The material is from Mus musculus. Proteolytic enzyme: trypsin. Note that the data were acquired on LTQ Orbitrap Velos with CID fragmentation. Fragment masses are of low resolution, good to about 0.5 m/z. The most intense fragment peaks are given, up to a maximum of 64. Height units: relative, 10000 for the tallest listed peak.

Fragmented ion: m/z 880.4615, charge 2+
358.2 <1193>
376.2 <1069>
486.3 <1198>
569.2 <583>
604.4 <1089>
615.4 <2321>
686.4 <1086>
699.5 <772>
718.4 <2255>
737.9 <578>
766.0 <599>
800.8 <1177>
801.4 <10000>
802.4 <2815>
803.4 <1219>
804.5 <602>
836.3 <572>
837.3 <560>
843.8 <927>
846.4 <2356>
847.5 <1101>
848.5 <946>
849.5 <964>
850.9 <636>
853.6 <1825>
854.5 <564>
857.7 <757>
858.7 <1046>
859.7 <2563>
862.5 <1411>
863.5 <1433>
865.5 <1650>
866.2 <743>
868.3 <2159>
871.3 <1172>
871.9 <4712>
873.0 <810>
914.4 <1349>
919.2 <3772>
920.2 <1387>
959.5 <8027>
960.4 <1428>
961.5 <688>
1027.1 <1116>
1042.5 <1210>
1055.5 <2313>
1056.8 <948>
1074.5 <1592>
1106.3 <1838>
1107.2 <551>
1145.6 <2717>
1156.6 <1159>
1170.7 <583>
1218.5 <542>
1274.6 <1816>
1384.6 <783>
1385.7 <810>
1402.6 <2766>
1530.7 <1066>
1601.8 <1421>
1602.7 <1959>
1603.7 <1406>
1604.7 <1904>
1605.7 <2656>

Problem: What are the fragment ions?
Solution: [(376.2, "y1 +K(+229.16)"), (604.4, "y2 +C(+125.05)"), (718.4, "y3 +N"), (846.4, "y4 +Q"), (959.5, "y5 +I"), (1074.5, "y6 +D"), (1145.6, "y7 +A"), (1274.6, "y8 +E"), (1402.6, "y9 +Q"), (358.2, "b1 +(+229.16)-Q"), (486.3, "b2 +Q"), (615.4, "b3 +E"), (686.4, "b4 +A"), (801.4, "b5 +D"), (914.4, "b6 +I"), (1042.5, "b7 +Q"), (1156.6, "b8 +N"), (1384.6, "b9 +C(+125.05)"), (871.3, "precursor-H2O 2+"), (802.4, "b5 iso1"), (847.5, "y4 iso1"), (960.4, "y5 iso1")]

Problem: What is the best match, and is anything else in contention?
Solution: (+229.16)-QQEADIQNC(+125.05)K(+229.16) 99%

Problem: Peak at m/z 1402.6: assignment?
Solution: It is y9 at m/z 1402.6: the last 9 residues (QEADIQNCK), charge 1+.

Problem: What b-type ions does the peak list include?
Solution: b1, b2, b3, b4, b5, b6, b7, b8 and b9.